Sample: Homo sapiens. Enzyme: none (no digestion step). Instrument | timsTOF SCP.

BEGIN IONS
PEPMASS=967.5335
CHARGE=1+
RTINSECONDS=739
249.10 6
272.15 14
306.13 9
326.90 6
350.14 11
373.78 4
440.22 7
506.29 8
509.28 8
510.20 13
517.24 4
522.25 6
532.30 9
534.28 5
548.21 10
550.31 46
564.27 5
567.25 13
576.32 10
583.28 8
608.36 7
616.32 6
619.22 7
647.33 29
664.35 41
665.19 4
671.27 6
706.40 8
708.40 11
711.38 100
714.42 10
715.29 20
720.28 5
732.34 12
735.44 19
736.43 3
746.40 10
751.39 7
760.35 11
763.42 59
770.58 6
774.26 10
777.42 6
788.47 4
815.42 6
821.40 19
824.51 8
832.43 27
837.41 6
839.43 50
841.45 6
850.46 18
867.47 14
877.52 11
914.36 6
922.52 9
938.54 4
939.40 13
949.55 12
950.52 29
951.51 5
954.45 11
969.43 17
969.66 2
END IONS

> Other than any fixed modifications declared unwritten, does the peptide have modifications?
Negative.

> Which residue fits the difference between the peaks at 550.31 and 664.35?
The distance between the peaks is 114.04, which fits the residue mass of asparagine (N), 114.04.

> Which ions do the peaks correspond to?
532.30 is b5-H2O, 550.31 is b5, 647.33 is b6-NH3, 664.35 is b6, 711.38 is y7, 746.40 is b7-NH3, 763.42 is b7, 832.43 is b8-H2O, 839.43 is y8, 850.46 is b8, 949.55 is prec-H2O, 950.52 is prec-NH3, 951.51 is prec-NH3 iso1

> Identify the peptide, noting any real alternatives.
KQHGVNVSV, probability 99%